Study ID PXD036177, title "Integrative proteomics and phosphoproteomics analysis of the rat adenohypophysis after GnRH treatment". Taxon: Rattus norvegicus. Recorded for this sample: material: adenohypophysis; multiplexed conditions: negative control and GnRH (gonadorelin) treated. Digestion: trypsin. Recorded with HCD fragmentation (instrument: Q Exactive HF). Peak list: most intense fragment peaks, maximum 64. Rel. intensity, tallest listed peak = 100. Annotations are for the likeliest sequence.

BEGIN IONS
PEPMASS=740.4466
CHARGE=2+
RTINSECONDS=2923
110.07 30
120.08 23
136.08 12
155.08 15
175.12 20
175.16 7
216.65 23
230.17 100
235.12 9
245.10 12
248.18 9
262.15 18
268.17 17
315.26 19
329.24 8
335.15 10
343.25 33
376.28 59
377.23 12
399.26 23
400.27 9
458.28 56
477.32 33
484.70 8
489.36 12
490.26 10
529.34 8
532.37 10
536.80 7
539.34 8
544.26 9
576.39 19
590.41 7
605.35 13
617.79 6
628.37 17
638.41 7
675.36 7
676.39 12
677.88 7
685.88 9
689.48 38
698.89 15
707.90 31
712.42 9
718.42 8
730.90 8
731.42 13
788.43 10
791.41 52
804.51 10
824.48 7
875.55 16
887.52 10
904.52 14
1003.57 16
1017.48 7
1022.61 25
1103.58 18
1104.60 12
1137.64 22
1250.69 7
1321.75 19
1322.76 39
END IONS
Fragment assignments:
- 376.28: y1+
- 477.32: y2+
- 576.39: y3+
- 689.48: y4+
- 804.51: y5+
- 875.55: y6+
- 1022.61: y7+
- 1137.64: y8+
- 343.25: b1+
- 458.28: b2+
- 605.35: b3+
- 676.39: b4+
- 791.41: b5+
- 1003.57: b7+
- 315.26: a1+
- 120.08: immonium F
- 230.17: cleaved tag
Suggested sequence: [TMT6plex]-IDFADIVTK[TMT6plex] (prob. 99%)
Modifications: a TMT 6/10/11-plex tag on the N-terminus and a TMT 6/10/11-plex tag on K9
Calculated monoisotopic mass: 1478.8750 Da
Matched intensity: 48%
Backbone bonds with an ion: 8 of 8
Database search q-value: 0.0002
Organism: Rattus norvegicus
Neutral mass: 1478.879 Da
Residues the ladder does not order: none